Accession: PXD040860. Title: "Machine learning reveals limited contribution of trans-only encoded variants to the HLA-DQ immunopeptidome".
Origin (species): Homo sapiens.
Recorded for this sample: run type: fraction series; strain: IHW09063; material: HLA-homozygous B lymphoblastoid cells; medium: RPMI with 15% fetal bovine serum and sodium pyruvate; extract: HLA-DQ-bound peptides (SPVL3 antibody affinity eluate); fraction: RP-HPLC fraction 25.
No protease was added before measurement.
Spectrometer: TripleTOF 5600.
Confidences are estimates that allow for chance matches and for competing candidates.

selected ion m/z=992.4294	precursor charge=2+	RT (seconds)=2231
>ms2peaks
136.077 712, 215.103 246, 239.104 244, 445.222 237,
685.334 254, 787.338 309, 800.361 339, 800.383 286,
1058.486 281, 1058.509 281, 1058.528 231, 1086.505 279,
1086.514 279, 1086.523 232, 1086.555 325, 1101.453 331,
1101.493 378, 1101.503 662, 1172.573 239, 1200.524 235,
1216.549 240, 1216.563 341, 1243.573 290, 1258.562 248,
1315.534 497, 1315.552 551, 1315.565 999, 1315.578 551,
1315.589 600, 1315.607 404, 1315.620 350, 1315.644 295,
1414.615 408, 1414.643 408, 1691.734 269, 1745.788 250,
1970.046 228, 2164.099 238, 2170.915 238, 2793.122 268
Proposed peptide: VDWDDRWINDVEDSYG (good)
Mods: none
Mass error: +8.1 ppm
Explained intensity: 25%
Backbone bonds with an ion: 6 of 15
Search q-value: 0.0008
Source protein: Sodium/potassium-transporting ATPase subunit alpha-1 (ATP1A1, P05023)
Position in protein: 888-903
Species: Homo sapiens
Fragment annotation: 239.104 (y2); 215.103 (b2); 787.338 (b6); 1086.505 (b8); 1315.565 (b10); 1414.643 (b11); 1058.509 (a8); 136.077 (imm Y)